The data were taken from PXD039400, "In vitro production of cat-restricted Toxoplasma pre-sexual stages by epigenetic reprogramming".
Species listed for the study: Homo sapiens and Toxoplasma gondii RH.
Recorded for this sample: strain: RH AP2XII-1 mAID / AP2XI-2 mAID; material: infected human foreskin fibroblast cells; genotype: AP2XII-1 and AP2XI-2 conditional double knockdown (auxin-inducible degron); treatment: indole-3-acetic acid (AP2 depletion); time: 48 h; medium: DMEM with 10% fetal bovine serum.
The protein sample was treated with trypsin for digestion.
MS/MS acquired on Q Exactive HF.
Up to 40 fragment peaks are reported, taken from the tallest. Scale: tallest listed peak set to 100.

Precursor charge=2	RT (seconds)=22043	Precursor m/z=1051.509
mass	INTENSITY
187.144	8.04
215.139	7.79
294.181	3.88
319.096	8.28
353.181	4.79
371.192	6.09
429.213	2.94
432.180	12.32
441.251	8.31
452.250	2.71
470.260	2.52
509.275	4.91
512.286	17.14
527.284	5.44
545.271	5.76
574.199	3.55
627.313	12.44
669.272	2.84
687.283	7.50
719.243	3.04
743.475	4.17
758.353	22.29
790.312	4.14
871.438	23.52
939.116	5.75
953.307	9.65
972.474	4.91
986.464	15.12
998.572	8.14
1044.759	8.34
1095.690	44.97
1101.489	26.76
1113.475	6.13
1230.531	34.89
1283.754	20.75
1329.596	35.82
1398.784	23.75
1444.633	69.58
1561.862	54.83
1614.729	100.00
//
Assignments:
294.18  y2+ +FK
441.25  y3+ +F
512.29  y4+ +A
627.31  y5+ +D
758.35  y6+ +M
871.44  y7+ +I
986.46  y8+ +D
1101.49  y9+ +D
1230.53  y10+ +E
1329.60  y11+ +V
1444.63  y12+ +D
1614.73  y14+ +GI
215.14  b2+ +TL
371.19  b4-H2O+
470.26  b5-H2O+
527.28  b6-H2O+
187.14  a2+
Putative IDs:
  TLSSVGIDVEDDIMDAFFK, very high
Modifications: none | Theoretical neutral mass: 2100.9925 Da | Intensity explained: 61% | Species: Toxoplasma gondii | Precursor neutral mass: 2101.003 Da